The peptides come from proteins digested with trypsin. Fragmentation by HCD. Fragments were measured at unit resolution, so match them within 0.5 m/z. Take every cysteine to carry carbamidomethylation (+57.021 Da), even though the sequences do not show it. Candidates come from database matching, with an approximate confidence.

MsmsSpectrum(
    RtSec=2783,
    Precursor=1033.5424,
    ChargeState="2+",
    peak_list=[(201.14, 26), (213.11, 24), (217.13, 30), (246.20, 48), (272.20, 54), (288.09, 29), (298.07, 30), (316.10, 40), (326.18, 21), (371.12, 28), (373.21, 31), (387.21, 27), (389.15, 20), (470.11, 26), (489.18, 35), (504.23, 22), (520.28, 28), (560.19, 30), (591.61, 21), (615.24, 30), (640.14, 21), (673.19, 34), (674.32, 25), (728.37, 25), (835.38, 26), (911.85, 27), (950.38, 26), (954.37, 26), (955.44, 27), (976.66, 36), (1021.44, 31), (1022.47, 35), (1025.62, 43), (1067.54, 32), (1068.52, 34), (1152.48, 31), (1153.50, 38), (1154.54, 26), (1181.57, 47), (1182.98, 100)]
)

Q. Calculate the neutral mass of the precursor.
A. Neutral mass = 2 × (m/z − 1.00728) = 2065.070 Da.

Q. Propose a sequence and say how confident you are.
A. DLTERLPEINPDLANEVK
Estimated confidence: near certain, 99%

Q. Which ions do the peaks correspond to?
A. a(2) 201.14, y(2) 246.20, y(4) 489.18, y(5) 560.19, b(5) 615.24, y(6) 673.19, b(6) 728.37, b(8) 954.37, b(9) 1067.54, b(10) 1181.57